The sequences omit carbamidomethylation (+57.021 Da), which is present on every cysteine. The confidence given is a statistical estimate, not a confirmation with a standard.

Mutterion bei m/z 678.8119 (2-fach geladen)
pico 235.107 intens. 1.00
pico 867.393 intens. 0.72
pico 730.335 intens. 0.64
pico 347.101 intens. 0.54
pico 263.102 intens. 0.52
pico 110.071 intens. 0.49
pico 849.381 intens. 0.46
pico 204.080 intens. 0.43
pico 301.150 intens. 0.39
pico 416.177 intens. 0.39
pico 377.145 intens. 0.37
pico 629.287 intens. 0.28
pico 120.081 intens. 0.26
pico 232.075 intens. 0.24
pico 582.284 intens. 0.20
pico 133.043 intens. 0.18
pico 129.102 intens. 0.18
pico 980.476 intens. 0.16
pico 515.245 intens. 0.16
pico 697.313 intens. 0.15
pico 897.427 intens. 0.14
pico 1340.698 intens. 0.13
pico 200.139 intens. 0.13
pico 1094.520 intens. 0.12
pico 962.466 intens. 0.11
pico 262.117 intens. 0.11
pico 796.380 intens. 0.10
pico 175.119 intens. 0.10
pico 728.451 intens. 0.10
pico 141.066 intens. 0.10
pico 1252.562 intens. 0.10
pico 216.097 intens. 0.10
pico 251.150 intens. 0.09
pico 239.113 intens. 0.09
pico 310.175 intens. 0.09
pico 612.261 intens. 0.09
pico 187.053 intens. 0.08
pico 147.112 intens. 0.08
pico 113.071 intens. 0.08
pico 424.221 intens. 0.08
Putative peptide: DFNLHTNVDN(-nh3)GK (75%)
Neutral mass: 1355.609 Da
What each peak is: immonium H (110.07), immonium F (120.08), y1-H2O (129.10), y1 (147.11), internal TN (216.10), a2 (235.11), internal HT (239.11), internal LH (251.15), internal FN (262.12), b2 (263.10), y3 (301.15), b3 (377.15), y4 (416.18), y5 (515.25), y6-NH3 (612.26), y6 (629.29), y7 (730.34), y8-H2O (849.38), y8 (867.39), y9-H2O (962.47), y9 (980.48), y10 (1094.52)

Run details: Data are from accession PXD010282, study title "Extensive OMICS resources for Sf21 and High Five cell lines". The study covers Spodoptera frugiperda and Trichoplusia ni. Conditions of this sample: strain: Sf21; material: cells; extract: tryptic peptides, high pH reversed-phase prefractionated; method: MaxQuant Andromeda peak list, HCD FTMS. Digest: trypsin. Processing: isotope clusters collapsed and converted to charge 1; other peaks left as measured.